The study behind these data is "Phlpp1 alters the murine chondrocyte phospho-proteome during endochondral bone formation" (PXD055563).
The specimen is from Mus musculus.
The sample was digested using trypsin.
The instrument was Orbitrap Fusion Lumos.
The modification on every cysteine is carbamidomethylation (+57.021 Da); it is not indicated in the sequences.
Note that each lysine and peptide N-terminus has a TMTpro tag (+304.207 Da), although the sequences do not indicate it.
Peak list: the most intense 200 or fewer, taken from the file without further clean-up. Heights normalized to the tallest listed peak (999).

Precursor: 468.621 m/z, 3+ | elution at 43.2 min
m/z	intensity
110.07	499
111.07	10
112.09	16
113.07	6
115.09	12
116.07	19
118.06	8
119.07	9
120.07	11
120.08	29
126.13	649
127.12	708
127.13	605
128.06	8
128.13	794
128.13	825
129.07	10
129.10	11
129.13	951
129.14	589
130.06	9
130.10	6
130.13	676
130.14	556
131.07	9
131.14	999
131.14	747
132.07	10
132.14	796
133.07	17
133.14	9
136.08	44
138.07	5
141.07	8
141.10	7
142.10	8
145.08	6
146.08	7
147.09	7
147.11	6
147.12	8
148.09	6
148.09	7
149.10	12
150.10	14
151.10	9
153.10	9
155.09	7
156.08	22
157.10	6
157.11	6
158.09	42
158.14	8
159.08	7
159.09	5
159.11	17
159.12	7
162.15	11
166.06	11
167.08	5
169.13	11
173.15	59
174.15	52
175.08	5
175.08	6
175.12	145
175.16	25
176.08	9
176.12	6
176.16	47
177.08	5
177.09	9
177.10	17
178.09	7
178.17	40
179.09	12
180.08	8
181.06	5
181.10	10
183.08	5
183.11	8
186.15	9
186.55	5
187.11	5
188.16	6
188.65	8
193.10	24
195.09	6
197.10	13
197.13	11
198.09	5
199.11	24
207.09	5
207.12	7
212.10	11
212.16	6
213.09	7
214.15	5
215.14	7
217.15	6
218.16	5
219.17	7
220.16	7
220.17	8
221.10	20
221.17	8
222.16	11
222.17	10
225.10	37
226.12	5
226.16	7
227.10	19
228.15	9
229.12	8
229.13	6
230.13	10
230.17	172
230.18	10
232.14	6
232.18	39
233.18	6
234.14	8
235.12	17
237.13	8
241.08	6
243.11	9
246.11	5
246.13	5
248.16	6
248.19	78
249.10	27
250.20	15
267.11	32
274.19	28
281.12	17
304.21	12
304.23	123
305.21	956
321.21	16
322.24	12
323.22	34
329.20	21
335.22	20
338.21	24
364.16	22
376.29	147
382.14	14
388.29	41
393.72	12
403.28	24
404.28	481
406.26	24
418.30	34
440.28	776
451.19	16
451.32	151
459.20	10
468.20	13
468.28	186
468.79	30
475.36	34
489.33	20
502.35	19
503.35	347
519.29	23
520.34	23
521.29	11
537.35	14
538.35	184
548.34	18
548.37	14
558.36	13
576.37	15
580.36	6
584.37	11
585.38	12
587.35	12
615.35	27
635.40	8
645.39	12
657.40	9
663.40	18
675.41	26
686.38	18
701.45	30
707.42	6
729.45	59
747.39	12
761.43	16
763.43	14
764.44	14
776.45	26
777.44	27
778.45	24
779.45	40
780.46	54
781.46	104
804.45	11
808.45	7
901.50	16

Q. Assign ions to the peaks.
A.
451.32	y1 +K
226.16	y1^2
538.35	y2 +S
675.41	y3 +H
338.21	y3^2
804.45	y4 +E
901.50	y5 +P
404.28	b1 +V
503.35	b2 +V
729.45	b4 +PE
520.34	y2-H2O
657.40	y3-H2O
329.20	y3-H2O^2
393.72	y4-H2O^2
376.29	a1
475.36	a2
701.45	a4
364.16	internal PEH
451.19	internal PEHS
110.07	imm H
305.21	whole tag
126.13	reporter ion
127.12	reporter ion
127.13	reporter ion
128.13	reporter ion
128.13	reporter ion
129.13	reporter ion
129.14	reporter ion
130.13	reporter ion
130.14	reporter ion
131.14	reporter ion
131.14	reporter ion
132.14	reporter ion
133.14	reporter ion
111.07	imm H isotope

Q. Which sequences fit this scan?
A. VVPEHSK [confident]